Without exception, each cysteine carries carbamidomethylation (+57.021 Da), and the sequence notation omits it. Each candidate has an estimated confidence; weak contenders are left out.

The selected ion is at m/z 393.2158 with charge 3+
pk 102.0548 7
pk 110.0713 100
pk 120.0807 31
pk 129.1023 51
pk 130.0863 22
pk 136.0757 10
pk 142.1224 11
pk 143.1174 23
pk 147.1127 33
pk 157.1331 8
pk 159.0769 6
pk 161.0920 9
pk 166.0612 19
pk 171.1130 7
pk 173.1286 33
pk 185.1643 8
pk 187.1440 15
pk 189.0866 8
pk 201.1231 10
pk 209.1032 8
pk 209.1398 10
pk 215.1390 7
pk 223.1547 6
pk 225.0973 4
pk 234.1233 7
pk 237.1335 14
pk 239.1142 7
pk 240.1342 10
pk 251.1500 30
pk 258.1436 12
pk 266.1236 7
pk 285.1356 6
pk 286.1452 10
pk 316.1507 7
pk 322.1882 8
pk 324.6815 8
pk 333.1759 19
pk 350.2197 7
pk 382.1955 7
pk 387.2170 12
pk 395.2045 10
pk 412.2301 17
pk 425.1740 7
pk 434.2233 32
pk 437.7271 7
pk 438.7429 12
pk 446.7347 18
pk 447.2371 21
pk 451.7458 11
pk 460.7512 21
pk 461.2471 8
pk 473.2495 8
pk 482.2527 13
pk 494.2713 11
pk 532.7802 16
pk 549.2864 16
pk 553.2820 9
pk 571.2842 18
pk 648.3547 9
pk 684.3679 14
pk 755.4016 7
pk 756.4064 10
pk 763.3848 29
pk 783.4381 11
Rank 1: LTSLDVHHQK [high, 99%]
Modifications: none
Molecular formula: C51H84N16O16
Calculated monoisotopic mass: 1176.6251 Da
Precursor mass error: +0.4 ppm
Matched intensity: 41%
Cleavages seen: 8 of 9
Observed mass: 1176.626 Da
Termini: one end was not made by the enzyme
Peak assignments:
pk 102.0548 7 (unknown)
pk 110.0713 100 (immonium H)
pk 120.0807 31 (unknown)
pk 129.1023 51 (y1-H2O)
pk 130.0863 22 (y1-NH3)
pk 136.0757 10 (unknown)
pk 142.1224 11 (unknown)
pk 143.1174 23 (unknown)
pk 147.1127 33 (y1)
pk 157.1331 8 (unknown)
pk 159.0769 6 (unknown)
pk 161.0920 9 (unknown)
pk 166.0612 19 (unknown)
pk 171.1130 7 (unknown)
pk 173.1286 33 (unknown)
pk 185.1643 8 (unknown)
pk 187.1440 15 (a2)
pk 189.0866 8 (unknown)
pk 201.1231 10 (unknown)
pk 209.1032 8 (unknown)
pk 209.1398 10 (unknown)
pk 215.1390 7 (b2)
pk 223.1547 6 (unknown)
pk 225.0973 4 (unknown)
pk 234.1233 7 (unknown)
pk 237.1335 14 (unknown)
pk 239.1142 7 (unknown)
pk 240.1342 10 (unknown)
pk 251.1500 30 (unknown)
pk 258.1436 12 (y2-NH3)
pk 266.1236 7 (unknown)
pk 285.1356 6 (unknown)
pk 286.1452 10 (unknown)
pk 316.1507 7 (int SLD)
pk 322.1882 8 (unknown)
pk 324.6815 8 (y5++)
pk 333.1759 19 (unknown)
pk 350.2197 7 (unknown)
pk 382.1955 7 (y6++)
pk 387.2170 12 (unknown)
pk 395.2045 10 (y3-NH3)
pk 412.2301 17 (y3)
pk 425.1740 7 (unknown)
pk 434.2233 32 (unknown)
pk 437.7271 7 (unknown)
pk 438.7429 12 (y7++)
pk 446.7347 18 (unknown)
pk 447.2371 21 (unknown)
pk 451.7458 11 (unknown)
pk 460.7512 21 (unknown)
pk 461.2471 8 (unknown)
pk 473.2495 8 (y8-H2O++)
pk 482.2527 13 (y8++)
pk 494.2713 11 (unknown)
pk 532.7802 16 (y9++)
pk 549.2864 16 (y4)
pk 553.2820 9 (unknown)
pk 571.2842 18 (unknown)
pk 648.3547 9 (y5)
pk 684.3679 14 (unknown)
pk 755.4016 7 (unknown)
pk 756.4064 10 (unknown)
pk 763.3848 29 (y6)
pk 783.4381 11 (unknown)

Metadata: Sample details: run type: standard; material: synthetic tryptic peptide pool. Fragment spectra were generated by HCD and measured on Orbitrap Fusion ETD. The peptides are synthetic standards.